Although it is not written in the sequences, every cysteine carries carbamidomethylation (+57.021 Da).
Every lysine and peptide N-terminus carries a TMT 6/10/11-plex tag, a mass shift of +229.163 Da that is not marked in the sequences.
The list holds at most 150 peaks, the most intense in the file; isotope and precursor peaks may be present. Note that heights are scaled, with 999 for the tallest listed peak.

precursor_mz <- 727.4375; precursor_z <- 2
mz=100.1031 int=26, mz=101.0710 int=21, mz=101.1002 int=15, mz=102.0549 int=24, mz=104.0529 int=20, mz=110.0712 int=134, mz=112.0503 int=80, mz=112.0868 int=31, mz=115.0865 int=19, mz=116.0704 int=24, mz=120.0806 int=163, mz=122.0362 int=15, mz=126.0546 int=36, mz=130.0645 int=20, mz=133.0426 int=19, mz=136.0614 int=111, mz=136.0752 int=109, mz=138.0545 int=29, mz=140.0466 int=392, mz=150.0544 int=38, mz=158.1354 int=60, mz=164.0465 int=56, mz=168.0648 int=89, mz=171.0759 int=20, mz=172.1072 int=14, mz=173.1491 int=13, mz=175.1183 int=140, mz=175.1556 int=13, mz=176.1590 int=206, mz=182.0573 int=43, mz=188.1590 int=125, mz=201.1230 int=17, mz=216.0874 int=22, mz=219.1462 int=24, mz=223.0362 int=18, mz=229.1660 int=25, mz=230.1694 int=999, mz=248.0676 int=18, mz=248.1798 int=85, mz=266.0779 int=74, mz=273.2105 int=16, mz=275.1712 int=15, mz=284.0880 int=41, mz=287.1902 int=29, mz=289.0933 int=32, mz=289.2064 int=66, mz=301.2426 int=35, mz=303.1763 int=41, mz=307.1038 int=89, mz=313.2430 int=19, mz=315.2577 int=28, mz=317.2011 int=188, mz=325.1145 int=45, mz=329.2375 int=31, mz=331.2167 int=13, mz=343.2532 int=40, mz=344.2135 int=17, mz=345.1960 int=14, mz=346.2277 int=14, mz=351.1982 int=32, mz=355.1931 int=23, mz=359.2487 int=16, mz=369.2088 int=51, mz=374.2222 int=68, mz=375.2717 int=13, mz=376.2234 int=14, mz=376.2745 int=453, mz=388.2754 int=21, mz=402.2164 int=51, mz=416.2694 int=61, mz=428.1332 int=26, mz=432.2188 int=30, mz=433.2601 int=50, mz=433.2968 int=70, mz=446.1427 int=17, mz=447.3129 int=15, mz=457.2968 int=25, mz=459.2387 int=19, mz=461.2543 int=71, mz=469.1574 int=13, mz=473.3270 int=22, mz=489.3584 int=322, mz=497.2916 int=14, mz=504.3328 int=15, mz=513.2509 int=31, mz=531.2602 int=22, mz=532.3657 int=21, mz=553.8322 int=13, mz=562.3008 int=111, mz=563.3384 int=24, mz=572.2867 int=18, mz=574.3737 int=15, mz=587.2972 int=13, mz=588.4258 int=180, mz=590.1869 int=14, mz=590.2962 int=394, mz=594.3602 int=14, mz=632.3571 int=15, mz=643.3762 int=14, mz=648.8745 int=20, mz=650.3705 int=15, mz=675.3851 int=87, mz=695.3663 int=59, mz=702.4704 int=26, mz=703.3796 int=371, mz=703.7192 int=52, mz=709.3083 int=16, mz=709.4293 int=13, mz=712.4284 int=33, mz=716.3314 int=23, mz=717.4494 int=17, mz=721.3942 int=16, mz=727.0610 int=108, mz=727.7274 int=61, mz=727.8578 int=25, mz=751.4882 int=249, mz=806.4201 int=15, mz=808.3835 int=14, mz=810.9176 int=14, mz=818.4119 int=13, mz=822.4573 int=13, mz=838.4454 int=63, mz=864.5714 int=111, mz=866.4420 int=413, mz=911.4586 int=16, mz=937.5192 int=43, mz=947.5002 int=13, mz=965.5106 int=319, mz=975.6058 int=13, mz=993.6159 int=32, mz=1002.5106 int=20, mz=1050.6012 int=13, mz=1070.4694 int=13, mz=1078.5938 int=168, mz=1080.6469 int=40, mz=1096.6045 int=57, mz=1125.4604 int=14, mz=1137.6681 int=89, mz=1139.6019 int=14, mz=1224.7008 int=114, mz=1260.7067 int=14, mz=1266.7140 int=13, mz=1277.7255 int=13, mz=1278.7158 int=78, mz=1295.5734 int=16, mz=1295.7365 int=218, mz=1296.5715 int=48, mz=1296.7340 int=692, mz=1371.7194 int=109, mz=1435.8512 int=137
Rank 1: SGSEIYVLK
Estimated probability: 0.99
Modified residues: only the fixed ones; Theoretical neutral mass: 1452.8594 Da; Share of listed intensity explained: 48%; Neutral mass: 1452.860 Da; Order not shown by the fragments: none
Peaks accounted for:
immonium E	102.05
immonium Y	136.08
whole tag	230.17
a(1)	289.21
b(1)	317.20
a(2)	346.23
y(1)-NH3	359.25
b(2)	374.22
int(IYV)	376.22
y(1)	376.27
a(3)	433.26
b(3)	461.25
y(2)	489.36
a(4)	562.30
b(4)-H2O	572.29
y(3)	588.43
b(4)	590.30
a(5)	675.39
b(5)	703.38
y(4)	751.49
a(6)	838.45
y(5)	864.57
b(6)	866.44
a(7)	937.52
b(7)-H2O	947.50
b(7)	965.51
y(6)-H2O	975.61
y(6)	993.62
a(8)	1050.60
b(8)	1078.59
y(7)	1080.65
y(8)	1137.67

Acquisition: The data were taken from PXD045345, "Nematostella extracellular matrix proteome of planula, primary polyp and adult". This one is from Nematostella vectensis. The peptides result from digestion with trypsin. The mass spectrometer was Q Exactive.